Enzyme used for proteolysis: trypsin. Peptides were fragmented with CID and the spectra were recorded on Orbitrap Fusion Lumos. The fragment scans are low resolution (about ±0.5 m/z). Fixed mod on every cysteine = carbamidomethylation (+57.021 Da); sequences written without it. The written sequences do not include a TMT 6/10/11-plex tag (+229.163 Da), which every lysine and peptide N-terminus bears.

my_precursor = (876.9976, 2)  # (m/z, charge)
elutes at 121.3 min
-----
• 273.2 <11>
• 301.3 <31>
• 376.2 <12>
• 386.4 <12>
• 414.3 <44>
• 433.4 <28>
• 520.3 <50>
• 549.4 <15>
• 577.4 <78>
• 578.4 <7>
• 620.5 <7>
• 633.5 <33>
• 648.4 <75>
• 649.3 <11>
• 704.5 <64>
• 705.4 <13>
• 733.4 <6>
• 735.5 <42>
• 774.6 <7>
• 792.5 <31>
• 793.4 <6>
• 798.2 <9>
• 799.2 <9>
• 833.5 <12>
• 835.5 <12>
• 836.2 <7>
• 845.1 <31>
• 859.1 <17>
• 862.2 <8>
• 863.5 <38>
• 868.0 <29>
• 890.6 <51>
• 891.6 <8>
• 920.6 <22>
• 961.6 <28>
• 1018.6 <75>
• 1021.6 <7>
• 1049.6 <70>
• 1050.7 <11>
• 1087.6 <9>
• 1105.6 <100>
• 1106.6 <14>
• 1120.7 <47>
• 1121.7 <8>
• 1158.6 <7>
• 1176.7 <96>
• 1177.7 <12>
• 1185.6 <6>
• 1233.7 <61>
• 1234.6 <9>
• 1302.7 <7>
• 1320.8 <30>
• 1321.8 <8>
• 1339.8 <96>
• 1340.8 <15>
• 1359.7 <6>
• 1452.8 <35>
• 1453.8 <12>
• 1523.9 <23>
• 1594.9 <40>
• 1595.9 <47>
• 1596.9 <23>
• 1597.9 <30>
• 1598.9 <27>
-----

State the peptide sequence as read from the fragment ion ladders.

Charge 2+ and m/z 876.9976 put the neutral mass of the precursor at 1751.981 Da.

y ladder (C-terminus first), start = water + proton (19.018):
y1 376.2: +357.2 = K(+229.16)
y2 433.4: +57.2 = G
y3 520.3: +86.9 = S
y4 633.5: +113.2 = L/I
y5 704.5: +71.0 = A
y6 833.5: +129.0 = E
y7 890.6: +57.1 = G
y8 961.6: +71.0 = A
y9 1018.6: +57.0 = G
y10 1105.6: +87.0 = S
y11 1176.7: +71.1 = A
y12 1339.8: +163.1 = Y
y13 1452.8: +113.0 = L/I
How far from the last y ion to MH+? 300.2 = A with the terminal +229.16

With a proton (1.007) as the starting point, the b ladder from the N-terminus reads:
b1 301.3: +300.3 = A with the terminal +229.16
b2 414.3: +113.0 = L/I
b3 577.4: +163.1 = Y
b4 648.4: +71.0 = A
b5 735.5: +87.1 = S
b6 792.5: +57.0 = G
b7 863.5: +71.0 = A
b8 920.6: +57.1 = G
b9 1049.6: +129.0 = E
b10 1120.7: +71.1 = A
b11 1233.7: +113.0 = L/I
b12 1320.8: +87.1 = S
Last b -> MH+ - H2O (whole peptide): 414.2 = a gap, perhaps G + K(+229.16)

Peptide matched to the spectrum: ALYASGAGEALSGK, computed mass 1751.982 Da. The masses do not tell L from I, so that choice is not read from the ladders.

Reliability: 99%
Peak identities: 1105.6 is y10, 1176.7 is y11, 1339.8 is y12, 577.4 is b3, 1018.6 is y9, 648.4 is b4, 1049.6 is b9, 704.5 is y5, 1233.7 is b11, 890.6 is y7, 520.3 is y3, 1120.7 is b10, 414.3 is b2, 735.5 is b5, 863.5 is b7, 1452.8 is y13, 633.5 is y4, 792.5 is b6, 301.3 is b1, 1320.8 is b12, 868.0 is parent-H2O²⁺, 433.4 is y2, 961.6 is y8, 920.6 is b8, 1340.8 is y12 13C, 549.4 is a3, 1106.6 is y10 13C, 705.4 is y5 13C, 1453.8 is y13 13C, 376.2 is y1, 833.5 is y6, 835.5 is a7, 386.4 is a2, 1177.7 is y11 13C, 1050.7 is b9 13C, 649.3 is b4 13C, 273.2 is a1, 1234.6 is b11 13C, 1087.6 is y10-H2O, 1321.8 is b12 13C, 891.6 is y7 13C, 1121.7 is b10 13C, 774.6 is b6-H2O, 1021.6 is a9, 578.4 is b3 13C, 1158.6 is y11-H2O, 620.5 is a4, 1302.7 is b12-H2O, 1359.7 is b13-H2O, 793.4 is b6 13C